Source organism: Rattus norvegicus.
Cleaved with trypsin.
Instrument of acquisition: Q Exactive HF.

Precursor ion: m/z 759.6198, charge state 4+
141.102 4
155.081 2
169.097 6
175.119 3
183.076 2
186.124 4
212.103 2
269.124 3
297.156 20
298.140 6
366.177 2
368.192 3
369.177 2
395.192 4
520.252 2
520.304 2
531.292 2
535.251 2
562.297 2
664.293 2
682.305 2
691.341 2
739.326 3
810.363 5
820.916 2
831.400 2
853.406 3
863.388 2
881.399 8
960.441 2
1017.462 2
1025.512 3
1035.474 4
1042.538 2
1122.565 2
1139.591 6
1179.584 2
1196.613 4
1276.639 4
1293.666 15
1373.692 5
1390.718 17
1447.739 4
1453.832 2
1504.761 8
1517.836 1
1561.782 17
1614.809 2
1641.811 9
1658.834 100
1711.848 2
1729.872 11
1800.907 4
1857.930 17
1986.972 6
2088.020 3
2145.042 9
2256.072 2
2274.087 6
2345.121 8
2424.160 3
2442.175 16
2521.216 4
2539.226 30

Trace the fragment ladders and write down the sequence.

Taking the precursor at m/z 759.6198 with its charge of 4+, we get a neutral mass of 3034.450 Da.

From the C-terminus, the y series, with water plus one proton (19.018) as its origin:
y1 175.119: +156.101 = R
y ion 1042.538: +867.419 = a gap (residues unknown)
y ion 1139.591: +97.053 = P
y ion 1196.613: +57.022 = G
y ion 1293.666: +97.053 = P
y ion 1390.718: +97.052 = P
y ion 1447.739: +57.021 = G
y ion 1504.761: +57.022 = G
y ion 1561.782: +57.021 = G
y ion 1658.834: +97.052 = P
y ion 1729.872: +71.038 = A
y ion 1800.907: +71.035 = A
y ion 1857.930: +57.023 = G
y ion 1986.972: +129.042 = E
y ion 2088.020: +101.048 = T
y ion 2145.042: +57.022 = G
y ion 2274.087: +129.045 = E
y ion 2345.121: +71.034 = A
y ion 2442.175: +97.054 = P
y ion 2539.226: +97.051 = P
From the last y ion up to MH+: 496.23 = a gap (residues unknown)

The b ions, taken from the N-terminus, build up from a proton (1.007):
b ion 298.140: +297.133 = a gap (residues unknown)
b ion 369.177: +71.037 = A
b ion 691.341: +322.164 = a gap (residues unknown)

Given the precursor mass, the b ion at 369.177 and the y ion at 2539.226 break bonds that are 128.06 apart: Q

Sequence with mass gaps: [297.133]AQPPAEGTEGAAPGGGPPGP[867.419]R.

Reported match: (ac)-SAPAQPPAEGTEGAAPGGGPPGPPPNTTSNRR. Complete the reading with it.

Gap 297.133 -> (ac)-SAP (297.132)
Gap 867.419 -> PPNTTSNR (867.420)
Total: 3034.449 Da calculated, 3034.450 Da from the precursor.

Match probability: 99%
Labelled peaks: 141.10 [AP-CO internal] | 155.08 [PG internal] | 169.10 [AP internal] | 175.12 [y1] | 183.08 [b2-H2O] | 212.10 [PN internal] | 269.12 [PGGG internal] | 297.16 [PAQ internal] | 298.14 [b3] | 366.18 [PGGGP internal] | 368.19 [APAQ internal] | 369.18 [b4] | 395.19 [PPAE internal] | 562.30 [PAQPPA internal] | 691.34 [b7] | 820.92 [y17-H2O²⁺] | 831.40 [y7-NH3] | 1025.51 [y9-NH3] | 1042.54 [y9] | 1122.57 [y10-NH3] | 1139.59 [y10] | 1179.58 [y11-NH3] | 1196.61 [y11] | 1276.64 [y12-NH3] | 1293.67 [y12] | 1373.69 [y13-NH3] | 1390.72 [y13] | 1447.74 [y14] | 1504.76 [y15] | 1561.78 [y16] | 1641.81 [y17-NH3] | 1658.83 [y17] | 1711.85 [y18-H2O] | 1729.87 [y18] | 1800.91 [y19] | 1857.93 [y20] | 1986.97 [y21] | 2088.02 [y22] | 2145.04 [y23] | 2256.07 [y24-H2O] | 2274.09 [y24] | 2345.12 [y25] | 2424.16 [y26-H2O] | 2442.18 [y26] | 2521.22 [y27-H2O] | 2539.23 [y27]